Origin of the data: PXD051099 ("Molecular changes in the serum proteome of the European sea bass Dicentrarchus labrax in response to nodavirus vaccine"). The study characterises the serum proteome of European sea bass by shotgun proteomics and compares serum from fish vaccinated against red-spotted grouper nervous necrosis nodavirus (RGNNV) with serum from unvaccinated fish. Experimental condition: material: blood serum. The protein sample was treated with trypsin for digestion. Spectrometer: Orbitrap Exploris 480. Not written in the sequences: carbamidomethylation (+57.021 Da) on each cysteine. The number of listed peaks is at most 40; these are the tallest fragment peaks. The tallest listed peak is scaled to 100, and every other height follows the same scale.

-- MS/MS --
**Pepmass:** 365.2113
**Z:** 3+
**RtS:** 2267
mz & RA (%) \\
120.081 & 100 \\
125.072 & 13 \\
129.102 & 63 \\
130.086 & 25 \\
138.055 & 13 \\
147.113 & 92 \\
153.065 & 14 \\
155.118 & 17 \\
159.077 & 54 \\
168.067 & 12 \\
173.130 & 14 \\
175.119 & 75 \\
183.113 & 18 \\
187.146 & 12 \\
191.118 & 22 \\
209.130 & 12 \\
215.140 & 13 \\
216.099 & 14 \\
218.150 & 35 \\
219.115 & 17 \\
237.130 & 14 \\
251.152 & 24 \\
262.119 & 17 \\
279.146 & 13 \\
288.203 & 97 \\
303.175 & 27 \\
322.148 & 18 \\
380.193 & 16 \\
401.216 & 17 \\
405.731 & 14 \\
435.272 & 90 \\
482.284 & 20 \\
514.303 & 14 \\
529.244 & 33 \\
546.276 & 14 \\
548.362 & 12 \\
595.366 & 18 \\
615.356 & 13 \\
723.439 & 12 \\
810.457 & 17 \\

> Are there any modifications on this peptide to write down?
None.

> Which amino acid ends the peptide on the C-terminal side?
That is arginine (R).

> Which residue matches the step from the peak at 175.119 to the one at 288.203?
The residue mass of leucine or isoleucine (L/I) is 113.084, which matches the gap of 113.084.

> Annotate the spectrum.
* 175.12 = y1
* 288.20 = y2
* 435.27 = y3
* 548.36 = y4
* 546.28 = b5
* 529.24 = b5-NH3
* 120.08 = immonium F

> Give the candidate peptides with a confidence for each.
KMATNLFIR
Confidence: 99%